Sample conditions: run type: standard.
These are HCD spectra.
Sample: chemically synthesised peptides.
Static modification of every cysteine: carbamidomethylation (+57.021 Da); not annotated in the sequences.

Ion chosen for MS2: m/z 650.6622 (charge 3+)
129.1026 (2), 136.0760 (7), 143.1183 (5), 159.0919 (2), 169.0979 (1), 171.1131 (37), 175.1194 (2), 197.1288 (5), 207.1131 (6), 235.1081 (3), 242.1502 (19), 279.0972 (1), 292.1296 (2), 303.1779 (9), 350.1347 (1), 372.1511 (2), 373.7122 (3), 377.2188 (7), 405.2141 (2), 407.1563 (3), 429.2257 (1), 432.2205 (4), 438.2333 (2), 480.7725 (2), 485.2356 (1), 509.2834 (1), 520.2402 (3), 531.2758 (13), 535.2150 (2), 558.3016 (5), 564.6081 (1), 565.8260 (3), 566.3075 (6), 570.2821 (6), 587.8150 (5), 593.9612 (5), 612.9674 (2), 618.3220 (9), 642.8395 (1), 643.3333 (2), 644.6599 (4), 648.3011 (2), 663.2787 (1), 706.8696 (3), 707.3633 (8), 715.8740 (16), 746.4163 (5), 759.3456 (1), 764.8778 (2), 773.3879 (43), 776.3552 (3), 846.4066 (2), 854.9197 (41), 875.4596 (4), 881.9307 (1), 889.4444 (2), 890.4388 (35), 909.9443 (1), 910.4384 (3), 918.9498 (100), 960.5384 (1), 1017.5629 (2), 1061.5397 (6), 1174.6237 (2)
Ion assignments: 918.9498 y15^2+ | 773.3879 y12^2+ | 854.9197 y13^2+ | 171.1131 b2 | 890.4388 y14^2+ | 242.1502 b3 | 715.8740 y11^2+ | 531.2758 y8^2+ | 618.3220 y5 | 303.1779 y2 | 707.3633 y11-NH3^2+ | 136.0760 imm. Y | 377.2188 a4 | 1061.5397 y8 | 570.2821 y13^3+ | 207.1131 internal AY-CO | 593.9612 y14^3+ | 746.4163 y6 | 143.1183 a2 | 587.8150 y9^2+ | 432.2205 y3 | 644.6599 precursor-H2O^3+ | 875.4596 y7 | 910.4384 y15-NH3^2+ | 373.7122 y6^2+ | 706.8696 y11-H2O^2+ | 520.2402 b5 | 776.3552 b7 | 407.1563 internal YDQ | 235.1081 internal AY | 643.3333 y10-NH3^2+ | 764.8778 y12-NH3^2+ | 1174.6237 y9 | 405.2141 b4 | 535.2150 internal YDQQ | 175.1194 y1 | 612.9674 y15^3+ | 372.1511 internal DQQ | 438.2333 y7^2+ | 846.4066 y13-NH3^2+ | 648.3011 b6 | 159.0919 imm. W | 889.4444 b8 | 292.1296 internal GAY | 642.8395 y10-H2O^2+ | 279.0972 internal YD | 350.1347 internal AYD | 909.9443 y15-H2O^2+ | 881.9307 y14-NH3^2+ | 485.2356 internal DQQI | 429.2257 y7-H2O^2+
Peptide call: IGAYDQQIWEKSVEQR - secure, 99%
Modified residues: none; Formula: C86H132N24O28; Explained intensity: 93%; Bond coverage: 14 of 15; Order not fixed by the main ion series: S12-V13